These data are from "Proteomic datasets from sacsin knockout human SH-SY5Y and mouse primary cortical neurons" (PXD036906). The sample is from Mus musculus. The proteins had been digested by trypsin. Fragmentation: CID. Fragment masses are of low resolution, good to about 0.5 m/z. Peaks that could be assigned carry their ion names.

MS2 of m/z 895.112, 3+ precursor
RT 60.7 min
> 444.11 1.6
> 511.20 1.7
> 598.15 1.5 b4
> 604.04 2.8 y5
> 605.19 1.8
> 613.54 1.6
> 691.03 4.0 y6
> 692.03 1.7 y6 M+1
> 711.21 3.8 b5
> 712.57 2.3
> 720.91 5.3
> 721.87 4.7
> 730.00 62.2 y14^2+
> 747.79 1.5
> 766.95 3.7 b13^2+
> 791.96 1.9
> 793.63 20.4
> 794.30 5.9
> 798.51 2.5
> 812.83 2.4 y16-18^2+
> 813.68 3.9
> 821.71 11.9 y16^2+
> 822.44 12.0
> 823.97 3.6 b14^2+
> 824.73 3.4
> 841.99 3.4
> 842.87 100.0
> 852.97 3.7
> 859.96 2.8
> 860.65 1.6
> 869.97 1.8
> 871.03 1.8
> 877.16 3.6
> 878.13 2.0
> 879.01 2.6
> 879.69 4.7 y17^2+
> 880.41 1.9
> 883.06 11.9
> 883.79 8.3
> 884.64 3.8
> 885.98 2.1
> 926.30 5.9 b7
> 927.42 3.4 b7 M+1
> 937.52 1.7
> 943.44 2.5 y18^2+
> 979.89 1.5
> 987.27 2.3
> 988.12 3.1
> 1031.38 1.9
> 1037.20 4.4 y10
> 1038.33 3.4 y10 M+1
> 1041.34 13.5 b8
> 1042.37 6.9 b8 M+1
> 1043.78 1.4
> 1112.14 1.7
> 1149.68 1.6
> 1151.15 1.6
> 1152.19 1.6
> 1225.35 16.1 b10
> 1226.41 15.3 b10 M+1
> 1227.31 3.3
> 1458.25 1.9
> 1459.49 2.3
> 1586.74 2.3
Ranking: {"[+229.1629]-APISLSQDPSPPLNGSTTSC[+57.0215]GPDR": "secure"}
Elemental formula: C109[13C]4H184N31[15N]O41S; Share of listed intensity explained: 41%; Cleavages seen: 10 of 23; Protein: Microtubule-associated protein 1A (Map1a, Q9QYR6); Residues: 2039-2062; Organism: Mus musculus; Observed mass: 2682.314 Da